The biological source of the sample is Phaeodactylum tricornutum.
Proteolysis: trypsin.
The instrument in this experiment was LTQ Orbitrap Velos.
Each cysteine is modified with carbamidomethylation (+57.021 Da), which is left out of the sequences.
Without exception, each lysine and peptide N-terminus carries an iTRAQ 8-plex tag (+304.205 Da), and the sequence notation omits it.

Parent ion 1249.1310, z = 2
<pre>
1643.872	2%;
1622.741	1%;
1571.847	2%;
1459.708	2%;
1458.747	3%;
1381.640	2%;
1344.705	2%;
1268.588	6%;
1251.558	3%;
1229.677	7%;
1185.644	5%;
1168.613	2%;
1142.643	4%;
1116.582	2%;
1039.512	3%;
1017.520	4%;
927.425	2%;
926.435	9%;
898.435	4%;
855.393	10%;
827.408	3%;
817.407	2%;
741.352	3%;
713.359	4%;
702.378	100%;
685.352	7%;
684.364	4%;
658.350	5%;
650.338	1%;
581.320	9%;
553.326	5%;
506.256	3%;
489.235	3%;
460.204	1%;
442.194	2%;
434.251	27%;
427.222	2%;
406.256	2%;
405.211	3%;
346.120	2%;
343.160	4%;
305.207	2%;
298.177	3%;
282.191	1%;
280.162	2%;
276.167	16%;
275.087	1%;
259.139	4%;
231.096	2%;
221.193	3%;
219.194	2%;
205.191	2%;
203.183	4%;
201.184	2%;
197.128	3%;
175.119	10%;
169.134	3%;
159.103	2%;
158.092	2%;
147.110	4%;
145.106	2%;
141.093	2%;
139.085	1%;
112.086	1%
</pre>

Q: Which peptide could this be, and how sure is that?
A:
  EFCNALNDLVSLDPVTETR (0.99)

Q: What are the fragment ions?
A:
R-NH3 immonium 112.086
y1-NH3 158.092
int. PV-CO 169.134
y1 175.119
int. PV 197.128
int. TE 231.096
y2-NH3 259.139
y2 276.167
int. PVT 298.177
int. LND 343.160
int. CNA 346.120
y3 405.211
a1 406.256
int. PVTE 427.222
b1 434.251
y4-NH3 489.235
y4 506.256
a2 553.326
b2 581.320
y6-H2O 684.364
y6-NH3 685.352
y6 702.378
a3 713.359
b3 741.352
y7 817.407
a4 827.408
b4 855.393
a5 898.435
b5 926.435
y9 1017.520
b6 1039.512
y10 1116.582
y11 1229.677
b8-NH3 1251.558
b8 1268.588
y12 1344.705
y13 1458.747
y14 1571.847

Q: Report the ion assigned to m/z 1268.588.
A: Ion: b8. m/z: 1268.588. Corresponds to the first 8 residues (EFCNALND), charge 1+.